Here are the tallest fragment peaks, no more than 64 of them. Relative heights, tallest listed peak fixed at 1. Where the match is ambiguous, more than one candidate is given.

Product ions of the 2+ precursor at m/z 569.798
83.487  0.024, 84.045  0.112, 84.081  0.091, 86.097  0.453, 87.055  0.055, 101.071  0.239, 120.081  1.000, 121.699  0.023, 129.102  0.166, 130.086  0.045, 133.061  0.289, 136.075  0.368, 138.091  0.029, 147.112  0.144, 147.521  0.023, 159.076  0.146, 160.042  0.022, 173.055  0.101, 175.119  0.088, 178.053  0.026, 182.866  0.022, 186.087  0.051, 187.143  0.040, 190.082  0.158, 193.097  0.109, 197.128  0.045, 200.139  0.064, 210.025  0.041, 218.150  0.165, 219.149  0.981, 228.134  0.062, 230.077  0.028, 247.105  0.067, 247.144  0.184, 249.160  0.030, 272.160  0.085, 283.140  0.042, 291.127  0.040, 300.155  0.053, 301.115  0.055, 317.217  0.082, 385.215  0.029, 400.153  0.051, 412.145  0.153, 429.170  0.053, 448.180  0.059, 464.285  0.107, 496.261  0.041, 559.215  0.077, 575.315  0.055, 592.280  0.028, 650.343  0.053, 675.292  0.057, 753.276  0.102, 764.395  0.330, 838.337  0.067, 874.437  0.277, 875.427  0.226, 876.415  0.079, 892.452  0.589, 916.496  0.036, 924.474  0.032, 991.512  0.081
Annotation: y1 = 147.11; y2 = 218.15; y3 = 317.22; y4 = 464.29; y5 = 650.34; y6 = 764.40; y7 = 892.45; y8 = 991.51; y8^2+ = 496.26; b2 = 247.14; y1-H2O = 129.10; y1-NH3 = 130.09; y2-H2O = 200.14; y7-H2O = 874.44; y7-NH3 = 875.43; a2 = 219.15; VQ internal = 228.13; NE(+57.02) internal = 301.12; QNE(+57.02) internal = 429.17; NE(+57.02)F internal = 448.18; imm. Q-NH3 = 84.05; imm. K-NH3 = 84.08; imm. N = 87.06; imm. Q = 101.07; imm. F = 120.08
Sequence: FVQNE(+57.02)FVAK 90%
Formula: C53H79N13O15
Theoretical neutral mass: 1137.5819 Da

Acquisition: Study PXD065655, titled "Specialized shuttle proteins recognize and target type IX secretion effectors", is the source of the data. The material is from Flavobacterium johnsoniae. Sample conditions: strain: CJ1827 (streptomycin-resistant derivative of ATCC 17061); material: cell lysate; medium: Casitone Yeast Extract (CYE); extract: anti-GFP co-immunoprecipitation after DSSO cross-linking. Enzyme: trypsin. Note that the instrument was Q Exactive Plus. Processing: isotope clusters collapsed and converted to charge 1; other peaks left as measured.